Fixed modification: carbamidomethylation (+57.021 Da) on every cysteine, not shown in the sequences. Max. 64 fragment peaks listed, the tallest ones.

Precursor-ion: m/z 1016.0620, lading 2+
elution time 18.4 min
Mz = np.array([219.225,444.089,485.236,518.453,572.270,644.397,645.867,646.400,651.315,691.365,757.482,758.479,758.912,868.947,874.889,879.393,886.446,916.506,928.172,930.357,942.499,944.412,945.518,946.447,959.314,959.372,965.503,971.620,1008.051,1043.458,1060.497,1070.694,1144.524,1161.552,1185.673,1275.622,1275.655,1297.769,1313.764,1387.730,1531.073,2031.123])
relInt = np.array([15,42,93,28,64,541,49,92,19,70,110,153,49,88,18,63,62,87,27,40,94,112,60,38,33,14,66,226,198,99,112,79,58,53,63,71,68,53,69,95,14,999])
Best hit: LSQNEFQNVTLIPVSTIK
Certainty: 90%
Mods: none
Monoisotopic mass: 2030.1048 Da
Bonds covered: 6 of 17
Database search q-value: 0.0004
Residues the ladder does not order: L1-E5, F6-N8, P13-K18
Fragment matches:
- 644.397: y6
- 757.482: y7
- 971.620: y9
- 1070.694: y10
- 572.270: b5
- 1060.497: b9
- 1161.552: b10
- 1387.730: b12
- 944.412: b8-NH3
- 1144.524: b10-NH3
- 2031.123: precursor

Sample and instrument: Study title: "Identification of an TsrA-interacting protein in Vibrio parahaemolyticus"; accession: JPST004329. Recorded for this sample: organism: Vibrio parahaemolyticus; strain: RIMD2210633. Proteins were digested with trypsin.